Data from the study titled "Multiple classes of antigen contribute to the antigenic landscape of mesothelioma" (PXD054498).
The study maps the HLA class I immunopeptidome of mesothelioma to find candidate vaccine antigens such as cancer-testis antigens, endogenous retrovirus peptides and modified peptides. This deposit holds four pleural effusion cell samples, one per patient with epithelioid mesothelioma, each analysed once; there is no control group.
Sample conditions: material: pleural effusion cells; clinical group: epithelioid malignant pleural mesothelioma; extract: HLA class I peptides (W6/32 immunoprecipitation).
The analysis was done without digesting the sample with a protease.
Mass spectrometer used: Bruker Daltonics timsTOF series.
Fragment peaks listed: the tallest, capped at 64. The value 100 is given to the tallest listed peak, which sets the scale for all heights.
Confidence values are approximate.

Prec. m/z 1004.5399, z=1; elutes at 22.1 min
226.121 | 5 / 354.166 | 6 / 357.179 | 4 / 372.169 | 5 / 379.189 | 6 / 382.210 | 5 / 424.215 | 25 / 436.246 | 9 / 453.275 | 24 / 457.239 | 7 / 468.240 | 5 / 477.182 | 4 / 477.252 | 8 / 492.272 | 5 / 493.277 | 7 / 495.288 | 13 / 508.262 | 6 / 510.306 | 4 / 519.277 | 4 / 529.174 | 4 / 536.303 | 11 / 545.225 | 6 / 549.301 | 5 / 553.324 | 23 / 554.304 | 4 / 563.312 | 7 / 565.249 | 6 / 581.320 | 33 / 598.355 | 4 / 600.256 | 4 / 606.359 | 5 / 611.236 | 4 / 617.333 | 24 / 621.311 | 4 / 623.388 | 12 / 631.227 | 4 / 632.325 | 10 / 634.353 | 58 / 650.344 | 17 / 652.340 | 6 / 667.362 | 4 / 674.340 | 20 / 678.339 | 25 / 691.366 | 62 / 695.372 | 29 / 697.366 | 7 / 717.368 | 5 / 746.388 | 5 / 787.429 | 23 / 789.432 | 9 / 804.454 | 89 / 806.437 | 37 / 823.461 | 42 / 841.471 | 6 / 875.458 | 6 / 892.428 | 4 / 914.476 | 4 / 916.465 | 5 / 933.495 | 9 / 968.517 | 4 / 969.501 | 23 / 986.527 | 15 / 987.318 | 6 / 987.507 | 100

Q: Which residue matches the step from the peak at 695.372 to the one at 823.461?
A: The gap comes to 128.089. The residue that fits is lysine (K), residue mass 128.095.

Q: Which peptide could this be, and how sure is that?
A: AELGPLNKY
Match confidence: high, 99%

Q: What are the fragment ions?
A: 424.215: y3; 634.353: y5; 691.366: y6; 804.454: y7; 933.495: y8; 468.240: b5; 581.320: b6; 695.372: b7; 823.461: b8; 674.340: y6-NH3; 787.429: y7-NH3; 916.465: y8-NH3; 563.312: b6-H2O; 678.339: b7-NH3; 806.437: b8-NH3; 553.324: a6; 667.362: a7; 986.527: p-H2O; 987.507: p-NH3; 382.210: int(GPLN); 453.275: int(PLNK)